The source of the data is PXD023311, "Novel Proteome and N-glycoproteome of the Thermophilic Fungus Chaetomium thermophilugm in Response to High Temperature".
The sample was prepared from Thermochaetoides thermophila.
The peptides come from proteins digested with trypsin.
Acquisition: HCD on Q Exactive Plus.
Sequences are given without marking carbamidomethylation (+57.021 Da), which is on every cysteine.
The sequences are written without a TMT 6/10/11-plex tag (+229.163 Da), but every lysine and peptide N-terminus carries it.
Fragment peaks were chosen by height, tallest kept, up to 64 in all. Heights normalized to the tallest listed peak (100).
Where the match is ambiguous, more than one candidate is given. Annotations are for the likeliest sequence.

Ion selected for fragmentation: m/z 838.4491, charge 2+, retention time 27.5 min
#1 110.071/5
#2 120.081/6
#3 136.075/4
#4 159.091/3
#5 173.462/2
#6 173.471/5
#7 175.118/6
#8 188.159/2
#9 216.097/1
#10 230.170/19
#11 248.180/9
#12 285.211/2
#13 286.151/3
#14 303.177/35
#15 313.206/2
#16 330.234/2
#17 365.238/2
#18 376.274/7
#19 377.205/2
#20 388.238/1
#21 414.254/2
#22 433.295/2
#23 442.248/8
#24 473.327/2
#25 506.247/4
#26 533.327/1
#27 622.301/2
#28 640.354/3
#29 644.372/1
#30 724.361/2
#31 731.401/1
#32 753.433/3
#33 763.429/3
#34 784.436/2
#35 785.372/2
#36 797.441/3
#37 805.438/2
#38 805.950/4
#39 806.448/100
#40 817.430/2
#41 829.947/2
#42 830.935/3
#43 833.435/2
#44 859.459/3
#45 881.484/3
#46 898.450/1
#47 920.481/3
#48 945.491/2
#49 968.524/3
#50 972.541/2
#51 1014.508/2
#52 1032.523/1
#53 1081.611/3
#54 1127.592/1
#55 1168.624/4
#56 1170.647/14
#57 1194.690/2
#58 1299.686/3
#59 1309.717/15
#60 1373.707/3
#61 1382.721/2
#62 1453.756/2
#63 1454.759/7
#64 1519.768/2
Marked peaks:
175.118 → y1 +R
303.177 → y2 +Q
644.372 → y5 +ILD
731.401 → y6 +S
859.459 → y7 +Q
972.541 → y8 +L
1170.647 → y10 +PT
1299.686 → y11 +E
377.205 → b1 +M[Oxidation]
506.247 → b2 +E
817.430 → b5 +PTL
945.491 → b6 +Q
1032.523 → b7 +S
1373.707 → b10 +ILD
286.151 → y2-NH3
442.248 → b2-CH4SO
753.433 → b5-CH4SO
968.524 → b7-CH4SO
1014.508 → b7-H2O
1081.611 → b8-CH4SO
1127.592 → b8-H2O
1194.690 → b9-CH4SO
1309.717 → b10-CH4SO
806.448 → precursor-CH4SO 2+
230.170 → intact tag
Sequence: M[Oxidation]EPTLQSILDQR
Estimated confidence: almost certain, 99%
Other candidates: none
Elemental formula: C68[13C]4H123N18[15N]O24S; Calculated mass: 1674.8814 Da; Error: +1.4 ppm; Cleavages seen: 8 of 11; From protein: Arsenite translocating ATPase-like protein (CTHT_0061710, G0SFE0); Location: 14-25; Observed mass: 1674.884 Da; Stretches of unproven order: P3-T4, I8-D10